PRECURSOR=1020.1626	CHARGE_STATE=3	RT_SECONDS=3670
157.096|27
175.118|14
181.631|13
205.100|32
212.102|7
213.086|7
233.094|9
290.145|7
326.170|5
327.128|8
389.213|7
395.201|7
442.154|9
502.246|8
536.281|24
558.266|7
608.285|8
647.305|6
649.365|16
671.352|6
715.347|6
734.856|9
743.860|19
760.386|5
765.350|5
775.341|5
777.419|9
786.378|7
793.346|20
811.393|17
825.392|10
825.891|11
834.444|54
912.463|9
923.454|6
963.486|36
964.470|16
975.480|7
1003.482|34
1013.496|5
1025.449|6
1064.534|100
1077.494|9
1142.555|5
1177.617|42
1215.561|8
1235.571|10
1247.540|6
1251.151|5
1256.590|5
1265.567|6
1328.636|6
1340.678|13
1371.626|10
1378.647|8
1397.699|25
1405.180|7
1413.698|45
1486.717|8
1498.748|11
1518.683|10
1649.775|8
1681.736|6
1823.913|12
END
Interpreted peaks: {"175.118": "y1 +R", "290.145": "y2 +D", "389.213": "y3 +V", "536.281": "y4 +F", "649.365": "y5 +I", "777.419": "y6 +Q", "834.444": "y7 +G", "963.486": "y8 +E", "1064.534": "y9 +T", "1177.617": "y10 +I", "1340.678": "y11 +Y", "1397.699": "y12 +G", "1498.748": "y13 +T", "1823.913": "y16 +PDL", "912.463": "y16²⁺", "1413.698": "y25²⁺", "233.094": "b2 +TM", "1235.571": "b11", "1405.180": "y25-NH3²⁺", "205.100": "a2", "212.102": "int. PN", "213.086": "int. PD", "326.170": "int. IPD", "327.128": "int. PND", "442.154": "int. PNDD", "647.305": "int. PDLTGY"}
Best hit: TMPNDDITHPIPDLTGYITEGQIFVDR - confident
Modified residues: none; Chemical formula: C135H208N34O45S; Calculated monoisotopic mass: 3057.4754 Da; Cleavages seen: 15 of 26; Order not fixed by the main ion series: T1-M2, P3-I11, P12-L14

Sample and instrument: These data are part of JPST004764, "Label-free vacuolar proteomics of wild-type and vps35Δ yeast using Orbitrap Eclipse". The sample derives from Saccharomyces cerevisiae. Experimental condition: strain: BY4741; material: isolated vacuoles; genotype: vps35 deletion; time: stationary phase. Protease: trypsin. Setup: Orbitrap Eclipse, HCD.